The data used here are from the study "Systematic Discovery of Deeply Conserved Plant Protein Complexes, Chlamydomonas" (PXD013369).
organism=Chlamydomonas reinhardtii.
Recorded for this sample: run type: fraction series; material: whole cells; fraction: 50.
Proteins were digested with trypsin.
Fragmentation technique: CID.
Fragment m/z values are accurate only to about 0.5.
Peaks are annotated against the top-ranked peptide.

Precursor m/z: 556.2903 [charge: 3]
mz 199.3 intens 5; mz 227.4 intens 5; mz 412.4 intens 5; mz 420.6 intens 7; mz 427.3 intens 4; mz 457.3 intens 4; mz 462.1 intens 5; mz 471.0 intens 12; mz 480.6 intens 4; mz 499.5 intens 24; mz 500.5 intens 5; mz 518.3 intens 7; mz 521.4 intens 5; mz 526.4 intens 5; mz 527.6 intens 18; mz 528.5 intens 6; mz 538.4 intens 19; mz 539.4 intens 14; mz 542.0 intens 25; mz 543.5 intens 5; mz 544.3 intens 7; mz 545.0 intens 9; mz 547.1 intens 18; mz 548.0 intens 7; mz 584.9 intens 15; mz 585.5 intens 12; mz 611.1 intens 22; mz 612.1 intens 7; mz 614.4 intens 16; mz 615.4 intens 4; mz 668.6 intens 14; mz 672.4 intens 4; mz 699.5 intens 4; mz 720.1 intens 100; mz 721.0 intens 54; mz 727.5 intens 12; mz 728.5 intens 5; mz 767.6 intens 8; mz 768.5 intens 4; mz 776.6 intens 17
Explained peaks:
- y5, 499.5
- y6, 614.4
- y7, 727.5
- b6, 699.5
- b8++, 471.0
- b9++, 527.6
- b10++, 584.9
- y5 iso1, 500.5
- y6 iso1, 615.4
- y7 iso1, 728.5
ID: LSHEMTQLLDPGGLR
Estimated confidence: good, 90%
Mods: none; Formula: C71H119N21O23S; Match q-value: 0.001; Source protein: 1-phosphatidylinositol 4-kinase (CHLRE_05g245550v5, A0A2K3DS70); Location: 2219-2233; Taxon: Chlamydomonas reinhardtii; Observed mass: 1665.849 Da